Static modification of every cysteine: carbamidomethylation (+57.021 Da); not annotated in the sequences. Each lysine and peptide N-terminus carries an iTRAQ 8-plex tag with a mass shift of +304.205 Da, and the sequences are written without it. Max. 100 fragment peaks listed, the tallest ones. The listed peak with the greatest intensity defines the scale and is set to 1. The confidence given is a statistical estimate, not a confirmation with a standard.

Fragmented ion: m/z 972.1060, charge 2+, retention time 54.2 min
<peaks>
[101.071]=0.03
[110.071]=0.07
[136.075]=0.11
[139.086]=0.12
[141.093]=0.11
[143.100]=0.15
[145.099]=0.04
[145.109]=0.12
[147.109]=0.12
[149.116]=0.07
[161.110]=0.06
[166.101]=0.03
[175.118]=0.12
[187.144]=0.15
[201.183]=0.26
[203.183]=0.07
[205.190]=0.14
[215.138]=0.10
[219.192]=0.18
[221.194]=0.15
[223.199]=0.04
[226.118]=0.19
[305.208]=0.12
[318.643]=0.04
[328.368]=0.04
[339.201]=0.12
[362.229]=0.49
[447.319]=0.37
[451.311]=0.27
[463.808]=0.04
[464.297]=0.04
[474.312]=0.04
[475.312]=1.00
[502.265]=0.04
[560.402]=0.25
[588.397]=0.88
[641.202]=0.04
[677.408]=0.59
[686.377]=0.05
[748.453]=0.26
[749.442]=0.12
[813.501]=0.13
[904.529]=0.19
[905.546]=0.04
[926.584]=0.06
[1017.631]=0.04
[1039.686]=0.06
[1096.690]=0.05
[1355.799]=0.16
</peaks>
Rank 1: GLLPQLLGVAPEK (prob. 0.70) / GLIPQLIGVAPEK (prob. 0.30)
I/L variants: identical fragment masses.
Fragment matches for the first candidate: 101.07 (imm Q), 226.12 (PQ internal), 305.21 (intact tag), 339.20 (LPQ internal), 362.23 (b1), 447.32 (a2), 451.31 (y1), 475.31 (b2), 560.40 (a3), 588.40 (b3), 677.41 (y3), 748.45 (y4), 813.50 (b5), 904.53 (y6), 926.58 (b6), 1017.63 (y7), 1039.69 (b7), 1096.69 (b8), 1355.80 (y10)

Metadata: Protease used: trypsin. These spectra were measured on Q Exactive.